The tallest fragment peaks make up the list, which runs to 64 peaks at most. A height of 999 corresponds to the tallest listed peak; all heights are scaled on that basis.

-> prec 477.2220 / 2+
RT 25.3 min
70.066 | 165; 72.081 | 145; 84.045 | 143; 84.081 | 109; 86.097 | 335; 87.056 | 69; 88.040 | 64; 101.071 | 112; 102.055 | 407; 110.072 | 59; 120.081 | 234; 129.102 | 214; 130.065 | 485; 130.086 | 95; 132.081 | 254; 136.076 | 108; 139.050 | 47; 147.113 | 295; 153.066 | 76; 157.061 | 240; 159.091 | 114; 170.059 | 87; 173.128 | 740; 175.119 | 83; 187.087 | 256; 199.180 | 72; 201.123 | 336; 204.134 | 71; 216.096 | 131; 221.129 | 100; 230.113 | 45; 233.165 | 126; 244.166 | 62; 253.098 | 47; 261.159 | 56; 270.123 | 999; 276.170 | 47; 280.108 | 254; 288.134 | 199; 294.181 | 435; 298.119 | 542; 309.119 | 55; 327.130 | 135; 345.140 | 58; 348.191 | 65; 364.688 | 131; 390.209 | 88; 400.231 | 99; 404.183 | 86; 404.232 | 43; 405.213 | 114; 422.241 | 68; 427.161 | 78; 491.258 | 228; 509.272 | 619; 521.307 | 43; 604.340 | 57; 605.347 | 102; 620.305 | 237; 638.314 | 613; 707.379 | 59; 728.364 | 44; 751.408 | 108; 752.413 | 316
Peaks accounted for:
mz,ion
84.05,imm E-18
84.08,imm K-17
101.07,imm Q
102.06,a1
120.08,imm F
129.10,y1-18
130.09,y1-17
147.11,y1
159.09,imm W
276.17,y2-18
288.13,a2
294.18,y2
298.12,b2-18
327.13,int(ESQ-18)
345.14,int(ESQ)
404.18,y6-17^2
404.23,y3-18
405.21,y3-17
422.24,y3
427.16,b3-18
491.26,y4-18
509.27,y4
620.31,y5-18
638.31,y5
Candidate: EWESQFK
Conf.: very strong
Formula: C44H60N10O14
Calculated monoisotopic mass: 952.4290 Da
Precursor mass error: +0.4 ppm
Protein: Cytochrome b5 heme-binding domain-containing protein (PSYICH_LOCUS7240, A0A9P0GAU6)
Location: 152-158
Residues the ladder does not order: E1-W2

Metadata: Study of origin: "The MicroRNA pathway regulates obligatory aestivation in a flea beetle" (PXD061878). The origin of the sample is Psylliodes chrysocephalus. Sample details: material: whole body, adult females (pool of 4). The protease used was trypsin. The measurements used Q Exactive as the mass spectrometer and HCD for fragmentation.